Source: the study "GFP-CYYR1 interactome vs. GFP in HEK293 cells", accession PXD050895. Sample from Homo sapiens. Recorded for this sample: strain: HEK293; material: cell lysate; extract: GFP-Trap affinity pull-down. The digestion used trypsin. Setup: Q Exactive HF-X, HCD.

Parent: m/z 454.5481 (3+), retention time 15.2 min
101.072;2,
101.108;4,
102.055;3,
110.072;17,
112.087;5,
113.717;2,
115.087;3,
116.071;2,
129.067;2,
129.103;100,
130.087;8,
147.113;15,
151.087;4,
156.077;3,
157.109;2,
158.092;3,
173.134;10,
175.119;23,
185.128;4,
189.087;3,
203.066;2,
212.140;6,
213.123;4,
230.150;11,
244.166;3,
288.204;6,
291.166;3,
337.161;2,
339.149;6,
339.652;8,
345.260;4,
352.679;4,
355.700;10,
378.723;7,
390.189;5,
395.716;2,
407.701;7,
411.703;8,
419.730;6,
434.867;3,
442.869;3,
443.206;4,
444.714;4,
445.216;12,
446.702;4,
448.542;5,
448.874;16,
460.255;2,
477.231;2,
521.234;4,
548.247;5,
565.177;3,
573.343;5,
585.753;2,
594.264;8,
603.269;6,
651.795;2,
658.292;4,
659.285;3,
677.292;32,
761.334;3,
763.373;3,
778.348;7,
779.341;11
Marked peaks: 175.119 = y1 +R, 521.234 = y5, 658.292 = y6 +H, 407.701 = y7 2+ +R, 603.269 = y10 2+ +EFD, 548.247 = b4, 352.679 = b5 2+ +R, 594.264 = b10 2+, 157.109 = y1-H2O, 158.092 = y1-NH3, 585.753 = b10-NH3 2+, 448.542 = prec-H2O 3+, 448.874 = prec-NH3 3+, 102.055 = immonium E, 110.072 = immonium H, 112.087 = immonium R-NH3
Best candidate: REFDRHSGSDR - secure
Modifications: none
Formula: C54H84N22O20
Theoretical neutral mass: 1360.6232 Da
Intensity explained: 24%
Backbone bonds with an ion: 5 of 10
Protein: SERPINE1 mRNA-binding protein 1 (SERBP1, Q8NC51)
Residues: 191-201
Species: Homo sapiens
Neutral mass: 1360.622 Da